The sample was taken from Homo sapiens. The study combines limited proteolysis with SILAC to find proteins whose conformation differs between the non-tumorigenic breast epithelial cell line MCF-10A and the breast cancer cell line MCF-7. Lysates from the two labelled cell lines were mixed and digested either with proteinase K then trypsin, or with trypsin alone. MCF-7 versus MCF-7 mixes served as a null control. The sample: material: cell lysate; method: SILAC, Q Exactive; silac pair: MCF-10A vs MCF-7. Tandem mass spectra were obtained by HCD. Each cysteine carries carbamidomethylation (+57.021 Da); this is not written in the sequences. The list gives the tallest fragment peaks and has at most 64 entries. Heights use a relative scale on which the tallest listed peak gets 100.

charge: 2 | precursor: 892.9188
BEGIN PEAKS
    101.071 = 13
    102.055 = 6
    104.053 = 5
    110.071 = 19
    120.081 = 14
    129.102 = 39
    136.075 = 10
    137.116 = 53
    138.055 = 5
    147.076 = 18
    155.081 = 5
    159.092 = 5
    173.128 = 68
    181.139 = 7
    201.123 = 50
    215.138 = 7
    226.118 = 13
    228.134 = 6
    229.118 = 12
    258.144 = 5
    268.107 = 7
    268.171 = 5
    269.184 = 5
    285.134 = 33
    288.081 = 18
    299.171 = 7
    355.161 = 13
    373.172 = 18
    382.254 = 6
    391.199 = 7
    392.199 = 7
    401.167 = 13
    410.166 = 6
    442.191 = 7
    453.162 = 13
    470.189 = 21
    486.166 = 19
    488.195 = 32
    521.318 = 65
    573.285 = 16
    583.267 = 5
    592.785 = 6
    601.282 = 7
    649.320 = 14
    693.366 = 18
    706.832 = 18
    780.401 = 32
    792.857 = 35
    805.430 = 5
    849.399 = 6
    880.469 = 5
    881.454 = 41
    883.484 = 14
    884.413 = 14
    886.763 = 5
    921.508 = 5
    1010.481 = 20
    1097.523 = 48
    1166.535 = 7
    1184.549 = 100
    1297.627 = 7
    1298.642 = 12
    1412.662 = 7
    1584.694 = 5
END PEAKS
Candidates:
#1 SLGDDISSETSGDFRKA 99%
Chemical formula: C73H117N21O31
Precursor mass error: +0.3 ppm
Share of listed intensity explained: 66%
Species: Homo sapiens
Observed mass: 1783.823 Da
Peak labels: 521.318: y_4 | 693.366: y_6 | 780.401: y_7 | 881.454: y_8 | 1010.481: y_9 | 1097.523: y_10 | 1184.549: y_11 | 592.785: y_11++ | 1297.627: y_12 | 649.320: y_12++ | 1412.662: y_13 | 706.832: y_13++ | 1584.694: y_15 | 792.857: y_15++ | 849.399: y_16++ | 201.123: b_2 | 258.144: b_3 | 373.172: b_4 | 488.195: b_5 | 601.282: b_6 | 1166.535: y_11-H2O | 355.161: b_4-H2O | 470.189: b_5-H2O | 583.267: b_6-H2O | 173.128: a_2 | 573.285: a_6 | 884.413: precursor-NH3++ | 229.118: internal DI | 288.081: internal GDD | 401.167: internal LGDD | 102.055: E immonium | 120.081: F immonium